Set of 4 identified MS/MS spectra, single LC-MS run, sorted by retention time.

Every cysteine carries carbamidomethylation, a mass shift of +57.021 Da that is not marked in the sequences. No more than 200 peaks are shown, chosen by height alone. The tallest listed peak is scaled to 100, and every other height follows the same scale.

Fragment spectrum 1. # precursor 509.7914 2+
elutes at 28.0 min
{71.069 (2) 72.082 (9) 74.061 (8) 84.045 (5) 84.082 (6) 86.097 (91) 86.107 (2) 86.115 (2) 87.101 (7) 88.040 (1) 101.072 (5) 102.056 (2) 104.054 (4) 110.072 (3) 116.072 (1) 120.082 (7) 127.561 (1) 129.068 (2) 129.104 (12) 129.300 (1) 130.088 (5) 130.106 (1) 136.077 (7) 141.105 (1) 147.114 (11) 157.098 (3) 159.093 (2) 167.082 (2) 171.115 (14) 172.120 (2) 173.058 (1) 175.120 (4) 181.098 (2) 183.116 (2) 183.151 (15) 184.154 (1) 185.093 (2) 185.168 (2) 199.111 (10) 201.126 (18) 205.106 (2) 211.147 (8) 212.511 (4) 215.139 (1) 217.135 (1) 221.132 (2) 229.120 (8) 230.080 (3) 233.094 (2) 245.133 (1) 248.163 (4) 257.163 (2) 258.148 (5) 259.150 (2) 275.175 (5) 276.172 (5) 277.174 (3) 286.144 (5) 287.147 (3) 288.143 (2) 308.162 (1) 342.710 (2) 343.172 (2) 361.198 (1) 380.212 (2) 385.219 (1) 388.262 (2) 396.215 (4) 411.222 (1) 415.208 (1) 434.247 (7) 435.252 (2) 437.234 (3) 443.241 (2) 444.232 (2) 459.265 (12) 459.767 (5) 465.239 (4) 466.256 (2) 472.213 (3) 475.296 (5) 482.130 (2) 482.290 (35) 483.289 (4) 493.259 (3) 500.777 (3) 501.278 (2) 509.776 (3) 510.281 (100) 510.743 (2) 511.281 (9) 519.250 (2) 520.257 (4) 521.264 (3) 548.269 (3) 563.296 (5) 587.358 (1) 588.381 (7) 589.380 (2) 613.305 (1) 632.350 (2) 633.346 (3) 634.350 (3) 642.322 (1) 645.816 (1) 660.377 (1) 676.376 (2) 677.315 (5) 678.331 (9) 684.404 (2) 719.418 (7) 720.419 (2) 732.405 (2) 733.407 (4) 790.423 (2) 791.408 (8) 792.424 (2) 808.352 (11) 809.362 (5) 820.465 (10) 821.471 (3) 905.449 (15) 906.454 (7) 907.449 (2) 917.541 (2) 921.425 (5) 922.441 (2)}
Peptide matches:
1) TPTMLSIQK, 99%
Bonds covered: 8 of 8
Organism: Homo sapiens
Peptide ends: one end was not made by the enzyme
Peak assignments:
147.114,y(1)
275.175,y(2)
388.262,y(3)
475.296,y(4)
588.381,y(5)
719.418,y(6)
820.465,y(7)
917.541,y(8)
459.265,y(8)^2
199.111,b(2)
129.104,y(1)-18
130.088,y(1)-17
257.163,y(2)-18
258.148,y(2)-17
181.098,b(2)-18
613.305,b(6)-18
74.061,a(1)
171.115,a(2)
500.777,parent-18^2
443.241,int PTML
84.045,Q-17 immonium
84.082,K-17 immonium
86.097,L/I immonium
101.072,Q immonium
104.054,M immonium
87.101,L/I immonium isotope
130.106,y(1)-18 isotope
172.120,a(2) isotope
259.150,y(2)-17 isotope
459.767,y(8)^2 isotope
501.278,parent-18^2 isotope
589.380,y(5) isotope
720.419,y(6) isotope
821.471,y(7) isotope

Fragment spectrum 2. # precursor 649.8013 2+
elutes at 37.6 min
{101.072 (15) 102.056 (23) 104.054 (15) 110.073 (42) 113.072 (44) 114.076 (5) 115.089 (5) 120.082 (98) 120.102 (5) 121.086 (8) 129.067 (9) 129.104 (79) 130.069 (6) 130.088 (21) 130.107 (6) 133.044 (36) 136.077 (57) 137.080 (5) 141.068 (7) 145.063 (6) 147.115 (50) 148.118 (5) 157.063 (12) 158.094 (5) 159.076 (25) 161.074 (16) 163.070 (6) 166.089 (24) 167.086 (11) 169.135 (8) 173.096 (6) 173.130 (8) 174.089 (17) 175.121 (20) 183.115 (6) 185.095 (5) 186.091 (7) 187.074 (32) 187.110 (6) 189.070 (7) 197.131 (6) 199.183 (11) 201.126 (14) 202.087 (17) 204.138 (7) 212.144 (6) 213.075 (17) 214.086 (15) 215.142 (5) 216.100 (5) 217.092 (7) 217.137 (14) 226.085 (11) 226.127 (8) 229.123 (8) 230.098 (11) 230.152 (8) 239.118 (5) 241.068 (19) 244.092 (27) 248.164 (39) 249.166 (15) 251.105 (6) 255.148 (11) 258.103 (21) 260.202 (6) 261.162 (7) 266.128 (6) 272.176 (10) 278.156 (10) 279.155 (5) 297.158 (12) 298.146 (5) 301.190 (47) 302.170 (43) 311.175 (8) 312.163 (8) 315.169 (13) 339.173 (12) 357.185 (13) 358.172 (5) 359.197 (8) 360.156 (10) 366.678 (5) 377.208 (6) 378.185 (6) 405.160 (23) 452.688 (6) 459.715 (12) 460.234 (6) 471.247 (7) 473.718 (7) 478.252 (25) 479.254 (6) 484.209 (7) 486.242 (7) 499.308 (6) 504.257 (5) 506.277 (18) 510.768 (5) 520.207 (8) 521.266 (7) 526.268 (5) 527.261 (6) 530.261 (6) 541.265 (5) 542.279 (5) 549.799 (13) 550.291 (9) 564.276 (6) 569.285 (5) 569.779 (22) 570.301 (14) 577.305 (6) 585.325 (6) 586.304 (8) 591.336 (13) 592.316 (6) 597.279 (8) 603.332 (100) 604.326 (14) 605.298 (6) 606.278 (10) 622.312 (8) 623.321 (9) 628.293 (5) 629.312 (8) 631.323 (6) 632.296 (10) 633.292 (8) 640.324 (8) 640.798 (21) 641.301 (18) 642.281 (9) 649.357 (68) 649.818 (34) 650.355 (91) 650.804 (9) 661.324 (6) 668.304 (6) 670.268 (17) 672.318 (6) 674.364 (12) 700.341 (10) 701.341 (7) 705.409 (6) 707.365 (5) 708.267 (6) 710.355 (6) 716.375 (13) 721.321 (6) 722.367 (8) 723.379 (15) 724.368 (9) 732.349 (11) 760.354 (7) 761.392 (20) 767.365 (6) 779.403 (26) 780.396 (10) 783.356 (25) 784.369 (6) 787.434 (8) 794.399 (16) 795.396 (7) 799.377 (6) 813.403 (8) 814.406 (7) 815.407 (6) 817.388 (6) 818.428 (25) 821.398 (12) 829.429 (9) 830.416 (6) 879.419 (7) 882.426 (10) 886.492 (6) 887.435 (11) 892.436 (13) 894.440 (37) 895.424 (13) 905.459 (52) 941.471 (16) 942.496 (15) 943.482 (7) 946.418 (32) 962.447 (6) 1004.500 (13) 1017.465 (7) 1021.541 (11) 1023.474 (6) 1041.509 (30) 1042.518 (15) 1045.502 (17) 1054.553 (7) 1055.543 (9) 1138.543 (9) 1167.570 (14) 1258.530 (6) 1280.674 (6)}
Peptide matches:
1) CPFDGMITETK, 99%
Bonds covered: 10 of 10
Organism: Homo sapiens
Peptide ends: one end was not made by the enzyme
Peak assignments:
147.115,y(1)
248.164,y(2)
377.208,y(3)
478.252,y(4)
591.336,y(5)
722.367,y(6)
779.403,y(7)
894.440,y(8)
1041.509,y(9)
1138.543,y(10)
569.779,y(10)^2
405.160,b(3)
129.104,y(1)-18
130.088,y(1)-17
230.152,y(2)-18
359.197,y(3)-18
460.234,y(4)-18
761.392,y(7)-18
1023.474,y(9)-18
133.044,a(1)
230.098,a(2)
640.798,parent-18^2
360.156,int PFD
102.056,E immonium
104.054,M immonium
120.082,F immonium
121.086,F immonium isotope
130.107,y(1)-18 isotope
148.118,y(1) isotope
249.166,y(2) isotope
479.254,y(4) isotope
641.301,parent-18^2 isotope
1042.518,y(9) isotope

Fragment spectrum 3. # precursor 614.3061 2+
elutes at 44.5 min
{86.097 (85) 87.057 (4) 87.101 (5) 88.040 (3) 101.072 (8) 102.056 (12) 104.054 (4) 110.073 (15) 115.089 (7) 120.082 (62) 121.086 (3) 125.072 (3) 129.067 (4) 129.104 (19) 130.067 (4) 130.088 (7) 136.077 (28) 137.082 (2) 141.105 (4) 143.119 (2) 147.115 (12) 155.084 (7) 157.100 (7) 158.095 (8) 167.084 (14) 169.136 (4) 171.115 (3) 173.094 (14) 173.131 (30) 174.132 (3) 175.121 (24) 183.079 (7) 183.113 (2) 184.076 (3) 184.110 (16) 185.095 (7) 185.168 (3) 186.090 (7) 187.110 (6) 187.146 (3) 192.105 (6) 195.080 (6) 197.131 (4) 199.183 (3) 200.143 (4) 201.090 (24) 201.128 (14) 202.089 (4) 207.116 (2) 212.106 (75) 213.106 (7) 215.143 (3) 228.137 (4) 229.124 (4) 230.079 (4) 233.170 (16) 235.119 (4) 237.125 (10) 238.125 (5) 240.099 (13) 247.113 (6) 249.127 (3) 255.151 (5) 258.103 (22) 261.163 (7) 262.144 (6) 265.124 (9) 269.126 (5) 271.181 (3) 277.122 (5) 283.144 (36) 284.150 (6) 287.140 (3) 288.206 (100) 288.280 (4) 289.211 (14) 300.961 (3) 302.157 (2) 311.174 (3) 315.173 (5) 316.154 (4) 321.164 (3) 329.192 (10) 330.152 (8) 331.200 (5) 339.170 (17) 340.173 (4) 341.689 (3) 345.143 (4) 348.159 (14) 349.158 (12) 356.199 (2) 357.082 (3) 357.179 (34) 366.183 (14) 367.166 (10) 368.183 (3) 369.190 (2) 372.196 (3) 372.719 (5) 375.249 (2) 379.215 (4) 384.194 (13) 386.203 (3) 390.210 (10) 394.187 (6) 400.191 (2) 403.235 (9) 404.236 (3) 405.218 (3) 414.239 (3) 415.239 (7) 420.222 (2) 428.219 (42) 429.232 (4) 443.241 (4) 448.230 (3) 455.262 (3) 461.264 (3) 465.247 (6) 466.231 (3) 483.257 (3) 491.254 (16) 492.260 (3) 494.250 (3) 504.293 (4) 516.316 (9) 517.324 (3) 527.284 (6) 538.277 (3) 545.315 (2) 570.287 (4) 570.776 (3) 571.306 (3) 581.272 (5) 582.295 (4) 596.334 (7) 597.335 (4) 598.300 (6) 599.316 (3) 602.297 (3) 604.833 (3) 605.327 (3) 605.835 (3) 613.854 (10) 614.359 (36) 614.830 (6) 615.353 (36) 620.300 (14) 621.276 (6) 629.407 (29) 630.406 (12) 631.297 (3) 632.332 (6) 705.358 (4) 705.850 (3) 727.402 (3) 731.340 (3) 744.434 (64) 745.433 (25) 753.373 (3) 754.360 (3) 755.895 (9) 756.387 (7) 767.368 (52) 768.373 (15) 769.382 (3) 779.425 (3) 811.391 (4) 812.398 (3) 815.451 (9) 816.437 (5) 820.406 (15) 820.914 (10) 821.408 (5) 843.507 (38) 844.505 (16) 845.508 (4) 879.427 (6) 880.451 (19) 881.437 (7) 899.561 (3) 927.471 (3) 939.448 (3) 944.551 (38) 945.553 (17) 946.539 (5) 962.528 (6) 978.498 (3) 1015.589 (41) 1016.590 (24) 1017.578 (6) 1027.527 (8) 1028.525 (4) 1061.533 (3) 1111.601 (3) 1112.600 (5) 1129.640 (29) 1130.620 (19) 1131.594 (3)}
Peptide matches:
1) EAFIFETQDK, 95%
Bonds covered: 8 of 9
Organism: Homo sapiens
Peptide ends: one end was not made by the enzyme
Peak assignments:
147.115,y(1)
262.144,y(2)
390.210,y(3)
491.254,y(4)
620.300,y(5)
767.368,y(6)
384.194,y(6)^2
880.451,y(7)
1027.527,y(8)
201.090,b(2)
348.159,b(3)
129.104,y(1)-18
130.088,y(1)-17
372.196,y(3)-18
602.297,y(5)-18
183.079,b(2)-18
330.152,b(3)-18
443.241,b(4)-18
820.406,b(7)-18
102.056,a(1)
173.094,a(2)
345.143,int TQD
86.097,L/I immonium
88.040,D immonium
101.072,Q immonium
120.082,F immonium
87.101,L/I immonium isotope
121.086,F immonium isotope
492.260,y(4) isotope
768.373,y(6) isotope
769.382,y(6) 2nd isotope
821.408,b(7)-18 isotope
1028.525,y(8) isotope

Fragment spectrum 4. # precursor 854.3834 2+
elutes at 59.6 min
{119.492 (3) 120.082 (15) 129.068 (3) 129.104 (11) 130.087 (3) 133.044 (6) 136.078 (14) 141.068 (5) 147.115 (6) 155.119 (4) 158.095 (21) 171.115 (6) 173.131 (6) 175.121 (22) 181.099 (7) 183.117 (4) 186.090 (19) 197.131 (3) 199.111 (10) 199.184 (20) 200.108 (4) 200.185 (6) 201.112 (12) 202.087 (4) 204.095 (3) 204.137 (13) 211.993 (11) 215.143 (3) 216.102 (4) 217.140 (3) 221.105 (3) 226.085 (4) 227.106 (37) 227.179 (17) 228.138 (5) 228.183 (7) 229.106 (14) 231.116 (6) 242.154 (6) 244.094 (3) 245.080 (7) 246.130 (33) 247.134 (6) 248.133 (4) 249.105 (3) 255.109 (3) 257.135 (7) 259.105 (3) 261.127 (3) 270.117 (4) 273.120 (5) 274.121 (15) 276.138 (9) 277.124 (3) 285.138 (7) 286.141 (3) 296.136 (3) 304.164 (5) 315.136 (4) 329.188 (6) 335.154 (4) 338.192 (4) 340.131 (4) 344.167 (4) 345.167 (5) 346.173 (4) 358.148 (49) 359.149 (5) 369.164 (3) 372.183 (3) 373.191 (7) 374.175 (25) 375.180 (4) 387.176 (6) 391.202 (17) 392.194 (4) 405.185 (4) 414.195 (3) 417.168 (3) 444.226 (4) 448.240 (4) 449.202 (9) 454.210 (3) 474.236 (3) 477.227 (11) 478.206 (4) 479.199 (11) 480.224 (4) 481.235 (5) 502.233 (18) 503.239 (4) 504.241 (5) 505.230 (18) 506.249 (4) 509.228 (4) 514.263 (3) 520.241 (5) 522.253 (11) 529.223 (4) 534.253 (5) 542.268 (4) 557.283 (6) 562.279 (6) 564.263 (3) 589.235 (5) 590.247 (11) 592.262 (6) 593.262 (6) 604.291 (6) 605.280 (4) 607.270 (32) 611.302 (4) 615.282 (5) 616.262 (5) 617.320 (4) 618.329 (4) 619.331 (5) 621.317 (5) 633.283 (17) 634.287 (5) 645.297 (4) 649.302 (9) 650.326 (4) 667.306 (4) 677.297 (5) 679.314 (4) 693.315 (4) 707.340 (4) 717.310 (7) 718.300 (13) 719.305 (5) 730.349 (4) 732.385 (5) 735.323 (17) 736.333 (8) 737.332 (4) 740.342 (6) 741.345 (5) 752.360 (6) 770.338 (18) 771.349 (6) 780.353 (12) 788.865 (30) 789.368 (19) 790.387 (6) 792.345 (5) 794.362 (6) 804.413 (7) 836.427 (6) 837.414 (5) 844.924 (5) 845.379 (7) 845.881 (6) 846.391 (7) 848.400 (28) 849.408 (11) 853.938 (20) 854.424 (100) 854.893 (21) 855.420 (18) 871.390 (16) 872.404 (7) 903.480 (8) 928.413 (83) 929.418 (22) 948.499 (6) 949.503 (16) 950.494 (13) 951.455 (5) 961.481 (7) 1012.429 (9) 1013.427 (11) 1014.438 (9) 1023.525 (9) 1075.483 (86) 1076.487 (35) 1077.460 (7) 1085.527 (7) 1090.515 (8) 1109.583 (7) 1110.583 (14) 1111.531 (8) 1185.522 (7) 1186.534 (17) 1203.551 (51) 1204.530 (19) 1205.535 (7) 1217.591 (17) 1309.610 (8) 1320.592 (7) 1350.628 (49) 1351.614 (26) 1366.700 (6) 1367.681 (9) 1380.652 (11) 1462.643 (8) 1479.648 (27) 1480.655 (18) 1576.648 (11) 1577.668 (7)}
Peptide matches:
1) MPEFQFGTYSESER, 99%
Bonds covered: 13 of 13
Organism: Homo sapiens
Peptide ends: one end was not made by the enzyme
Peak assignments:
175.121,y(1)
304.164,y(2)
391.202,y(3)
520.241,y(4)
607.270,y(5)
770.338,y(6)
871.390,y(7)
928.413,y(8)
1075.483,y(9)
1203.551,y(10)
1350.628,y(11)
1479.648,y(12)
740.342,y(12)^2
788.865,y(13)^2
229.106,b(2)
358.148,b(3)
633.283,b(5)
780.353,b(6)
158.095,y(1)-17
373.191,y(3)-18
374.175,y(3)-17
502.233,y(4)-18
590.247,y(5)-17
1185.522,y(10)-18
1186.534,y(10)-17
593.262,y(10)-18^2
667.306,y(11)-17^2
1462.643,y(12)-17
340.131,b(3)-18
616.262,b(5)-17
605.280,a(5)
845.379,parent-18^2
405.185,int EFQ
649.302,int PEFQF
120.082,F immonium
136.078,Y immonium
359.149,b(3) isotope
375.180,y(3)-17 isotope
503.239,y(4)-18 isotope
634.287,b(5) isotope
789.368,y(13)^2 isotope
845.881,parent-18^2 isotope
929.418,y(8) isotope
1076.487,y(9) isotope
1480.655,y(12) isotope

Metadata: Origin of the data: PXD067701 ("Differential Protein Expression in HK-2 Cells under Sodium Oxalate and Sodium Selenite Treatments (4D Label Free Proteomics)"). The sample material stems from Homo sapiens. Conditions of this sample: strain: HK-2; material: cells; treatment: sodium oxalate. The sample was digested using trypsin. Instrument: Q Exactive; fragmentation: HCD.